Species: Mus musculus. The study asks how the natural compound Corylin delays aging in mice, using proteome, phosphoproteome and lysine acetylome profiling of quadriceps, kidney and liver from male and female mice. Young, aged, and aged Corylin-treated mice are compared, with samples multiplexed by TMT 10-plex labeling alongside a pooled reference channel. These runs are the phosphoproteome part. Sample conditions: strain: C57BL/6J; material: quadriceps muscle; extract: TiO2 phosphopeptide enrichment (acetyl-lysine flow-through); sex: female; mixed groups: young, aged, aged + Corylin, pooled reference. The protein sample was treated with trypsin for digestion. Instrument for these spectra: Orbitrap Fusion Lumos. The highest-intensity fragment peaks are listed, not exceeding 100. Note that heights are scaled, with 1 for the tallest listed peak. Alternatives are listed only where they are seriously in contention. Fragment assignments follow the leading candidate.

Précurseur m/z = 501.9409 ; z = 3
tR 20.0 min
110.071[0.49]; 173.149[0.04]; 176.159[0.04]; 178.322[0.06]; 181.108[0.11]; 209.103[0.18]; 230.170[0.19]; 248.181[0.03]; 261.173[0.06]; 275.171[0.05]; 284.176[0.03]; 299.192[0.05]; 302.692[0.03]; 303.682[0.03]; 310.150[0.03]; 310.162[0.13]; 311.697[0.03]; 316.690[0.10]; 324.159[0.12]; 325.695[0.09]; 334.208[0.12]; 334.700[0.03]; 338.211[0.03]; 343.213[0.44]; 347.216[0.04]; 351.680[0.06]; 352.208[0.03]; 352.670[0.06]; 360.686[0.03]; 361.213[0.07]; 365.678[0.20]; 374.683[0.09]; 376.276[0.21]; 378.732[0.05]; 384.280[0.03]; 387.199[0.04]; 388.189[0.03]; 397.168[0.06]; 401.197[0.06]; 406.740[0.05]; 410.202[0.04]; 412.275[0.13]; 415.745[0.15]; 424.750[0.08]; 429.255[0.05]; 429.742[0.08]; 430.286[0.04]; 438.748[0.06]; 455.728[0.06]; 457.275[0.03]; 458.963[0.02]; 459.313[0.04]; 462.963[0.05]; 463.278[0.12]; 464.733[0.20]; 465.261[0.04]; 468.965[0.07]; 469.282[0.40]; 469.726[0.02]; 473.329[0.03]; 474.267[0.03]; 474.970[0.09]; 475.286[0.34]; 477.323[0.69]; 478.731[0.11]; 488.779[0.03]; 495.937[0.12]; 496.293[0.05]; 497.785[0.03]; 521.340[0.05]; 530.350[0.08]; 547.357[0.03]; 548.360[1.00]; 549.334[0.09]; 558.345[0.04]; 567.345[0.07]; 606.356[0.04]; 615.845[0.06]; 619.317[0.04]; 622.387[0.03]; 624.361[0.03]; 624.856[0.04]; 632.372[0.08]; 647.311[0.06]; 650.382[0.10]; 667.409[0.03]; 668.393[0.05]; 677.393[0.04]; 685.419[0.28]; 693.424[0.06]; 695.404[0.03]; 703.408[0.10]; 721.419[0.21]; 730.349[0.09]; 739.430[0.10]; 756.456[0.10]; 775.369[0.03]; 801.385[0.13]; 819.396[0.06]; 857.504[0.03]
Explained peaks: 376.276 (y1); 477.323 (y2); 548.360 (y3); 685.419 (y4); 343.213 (y4^2); 756.456 (y5); 378.732 (y5^2); 857.504 (y6); 429.255 (y6^2); 497.785 (y7^2); 397.168 (b1); 647.311 (b3); 324.159 (b3^2); 374.683 (b4^2); 819.396 (b5); 410.202 (b5^2); 478.731 (b6^2); 459.313 (y2-H2O); 530.350 (y3-H2O); 667.409 (y4-H2O); 668.393 (y4-NH3); 334.208 (y4-H2O^2); 334.700 (y4-NH3^2); 739.430 (y5-NH3); 488.779 (y7-H2O^2); 412.275 (b2-H3PO4); 549.334 (b3-H3PO4); 275.171 (b3-H3PO4^2); 650.382 (b4-H3PO4); 730.349 (b4-H2O); 325.695 (b4-H3PO4^2); 365.678 (b4-H2O^2); 721.419 (b5-H3PO4); 801.385 (b5-H2O); 361.213 (b5-H3PO4^2); 401.197 (b5-H2O^2); 429.742 (b6-H3PO4^2); 469.726 (b6-H2O^2); 465.261 (b7-H3PO4^2); 619.317 (a3); 469.282 (p-H3PO4^3); 495.937 (p-H2O^3); 181.108 (int(AH-CO)); 209.103 (int(AH)); 310.150 (int(HTA)); 110.071 (imm H); 230.170 (intact tag)
Rank 1: [+229.1629]-S[+79.9663]LHTAHATK[+229.1629], probability 99%
Calculated mass: 1502.8012 Da
Precursor error: -0.2 ppm
Bond coverage: 8 of 8
Taxon: Mus musculus
Observed mass: 1502.801 Da
Stretches of unproven order: none